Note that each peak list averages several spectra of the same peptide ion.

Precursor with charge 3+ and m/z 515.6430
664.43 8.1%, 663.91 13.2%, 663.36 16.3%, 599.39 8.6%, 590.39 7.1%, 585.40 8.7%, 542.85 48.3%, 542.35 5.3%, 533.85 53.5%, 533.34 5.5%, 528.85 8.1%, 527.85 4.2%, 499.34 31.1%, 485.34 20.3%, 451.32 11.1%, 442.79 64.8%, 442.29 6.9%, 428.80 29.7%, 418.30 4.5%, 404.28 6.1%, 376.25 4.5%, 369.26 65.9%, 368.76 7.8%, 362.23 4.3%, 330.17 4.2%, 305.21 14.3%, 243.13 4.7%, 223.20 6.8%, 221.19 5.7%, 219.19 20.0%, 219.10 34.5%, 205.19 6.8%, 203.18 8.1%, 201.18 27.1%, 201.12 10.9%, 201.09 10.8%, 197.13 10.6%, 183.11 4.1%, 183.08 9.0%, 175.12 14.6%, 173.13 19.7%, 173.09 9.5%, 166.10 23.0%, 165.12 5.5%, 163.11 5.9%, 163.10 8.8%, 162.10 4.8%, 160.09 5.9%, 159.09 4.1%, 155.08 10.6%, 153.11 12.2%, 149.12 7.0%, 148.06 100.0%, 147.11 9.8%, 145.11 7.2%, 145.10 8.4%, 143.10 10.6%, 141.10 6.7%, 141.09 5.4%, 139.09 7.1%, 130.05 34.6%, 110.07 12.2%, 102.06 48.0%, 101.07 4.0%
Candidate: [+304.2054]-K[+304.2054]FISIEAE
Confidence: almost certain
Also possible: -
Molecular formula: C57[13C]14H117N15[15N]2O20 | Theoretical neutral mass: 1543.9071 Da | Cleavages seen: 7 of 7 | Protein match: Large ribosomal subunit protein bL27 (rpmA, P0A7L8) | Organism: Escherichia coli | Residues the ladder does not order: none
Assigned peaks: 148.06 y(1)+ | 369.26 b(1)++ | 442.79 b(2)++ | 533.85 b(4)-H2O++ | 542.85 b(4)++ | 102.06 Imm-E | 130.05 y(1)-H2O+ | 219.10 y(2)+ | 499.34 b(3)++ | 173.13 IS-CO internal | 305.21 intact tag | 663.91 b(6)++ | 201.12 IS internal | 201.09 y(2)-H2O+ | 599.39 b(5)++ | 590.39 b(5)-H2O++ | 243.13 IE internal | 183.11 IS-H2O internal

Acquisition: The sample is from Escherichia coli. Tandem mass spectra were obtained by HCD.